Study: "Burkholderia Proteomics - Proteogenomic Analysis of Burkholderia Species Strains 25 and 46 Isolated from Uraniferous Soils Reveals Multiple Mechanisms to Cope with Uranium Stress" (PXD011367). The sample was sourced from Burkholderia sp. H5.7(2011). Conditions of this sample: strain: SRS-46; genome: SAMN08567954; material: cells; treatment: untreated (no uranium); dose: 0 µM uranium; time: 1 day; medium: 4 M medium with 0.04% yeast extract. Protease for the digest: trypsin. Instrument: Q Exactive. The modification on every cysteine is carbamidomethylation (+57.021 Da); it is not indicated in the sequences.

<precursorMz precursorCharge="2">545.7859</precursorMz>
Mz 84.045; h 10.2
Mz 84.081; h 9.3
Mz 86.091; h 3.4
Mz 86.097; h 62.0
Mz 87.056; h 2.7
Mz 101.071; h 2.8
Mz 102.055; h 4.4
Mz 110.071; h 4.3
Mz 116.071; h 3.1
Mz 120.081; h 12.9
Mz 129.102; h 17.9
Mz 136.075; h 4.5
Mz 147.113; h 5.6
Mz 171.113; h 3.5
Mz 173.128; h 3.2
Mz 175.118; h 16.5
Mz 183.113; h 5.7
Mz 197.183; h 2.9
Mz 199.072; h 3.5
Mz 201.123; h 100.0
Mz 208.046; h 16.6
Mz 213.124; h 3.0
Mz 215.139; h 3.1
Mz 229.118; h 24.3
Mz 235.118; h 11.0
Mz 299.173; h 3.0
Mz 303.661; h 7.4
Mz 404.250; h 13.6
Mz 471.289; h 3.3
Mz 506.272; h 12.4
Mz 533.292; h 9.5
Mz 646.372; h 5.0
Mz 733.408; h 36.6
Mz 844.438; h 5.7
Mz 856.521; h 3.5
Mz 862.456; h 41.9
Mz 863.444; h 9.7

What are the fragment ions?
{"y1+": 147.11, "y4+": 404.25, "y5+": 533.29, "y6+": 646.37, "y7+": 733.41, "y8+": 862.46, "b2+": 229.12, "y1-H2O+": 129.10, "y8-H2O+": 844.44, "a2+": 201.12, "int. GI": 171.11, "Imm-E-H2O": 84.05, "Imm-K-NH3": 84.08, "Imm-L/I": 86.10, "Imm-E": 102.06}

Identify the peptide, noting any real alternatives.
DLESLESGIK (confidence 0.99)

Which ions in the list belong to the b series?
b2.